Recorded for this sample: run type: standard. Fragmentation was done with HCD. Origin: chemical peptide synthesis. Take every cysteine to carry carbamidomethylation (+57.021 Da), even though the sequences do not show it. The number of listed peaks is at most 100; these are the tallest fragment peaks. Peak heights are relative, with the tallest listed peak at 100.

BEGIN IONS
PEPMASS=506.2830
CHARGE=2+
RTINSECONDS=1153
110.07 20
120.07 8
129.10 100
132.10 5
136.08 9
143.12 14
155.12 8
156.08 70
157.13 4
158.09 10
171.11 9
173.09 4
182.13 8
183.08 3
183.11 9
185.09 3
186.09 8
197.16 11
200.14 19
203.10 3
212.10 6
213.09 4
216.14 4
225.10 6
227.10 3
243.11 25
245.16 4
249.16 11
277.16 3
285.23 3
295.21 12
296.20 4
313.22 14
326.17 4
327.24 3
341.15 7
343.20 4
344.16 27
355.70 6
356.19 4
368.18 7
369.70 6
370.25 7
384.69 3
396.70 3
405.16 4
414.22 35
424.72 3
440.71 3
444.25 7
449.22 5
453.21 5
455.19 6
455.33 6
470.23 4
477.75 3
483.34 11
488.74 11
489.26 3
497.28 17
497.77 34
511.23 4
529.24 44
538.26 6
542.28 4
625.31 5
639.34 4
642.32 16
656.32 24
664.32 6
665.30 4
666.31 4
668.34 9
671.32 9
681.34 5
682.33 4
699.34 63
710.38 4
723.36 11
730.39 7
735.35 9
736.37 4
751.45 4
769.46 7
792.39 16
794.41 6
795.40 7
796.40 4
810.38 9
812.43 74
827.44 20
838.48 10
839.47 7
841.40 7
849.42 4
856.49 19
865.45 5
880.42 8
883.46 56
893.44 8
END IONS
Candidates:
  KALGLGQTSH, secure, 99%
PTMs: none
Share of listed intensity explained: 55%
Peak labels:
y8	812.43
y1	156.08
y7	699.34
y9	883.46
y5	529.24
parent-NH3²⁺	497.77
y3	344.16
y2	243.11
Imm-H	110.07
b9	856.49
b2	200.14
parent-H2O²⁺	497.28
y6	642.32
int LG-CO	143.12
b3	313.22
b3-H2O	295.21
b9-H2O	838.48
int GQ-CO	158.09
b2-NH3	183.11
int LG	171.11
int GQ	186.09
b2-H2O	182.13
b4	370.25
b9-NH3	839.47
b8	769.46
y8-NH3	795.40
y4-NH3	455.19
y8-H2O	794.41
y2-H2O	225.10
y9-H2O	865.45
y7-H2O	681.34
y5-H2O	511.23
int GLGQ	356.19
b8-H2O	751.45
b3-NH3	296.20
a3	285.23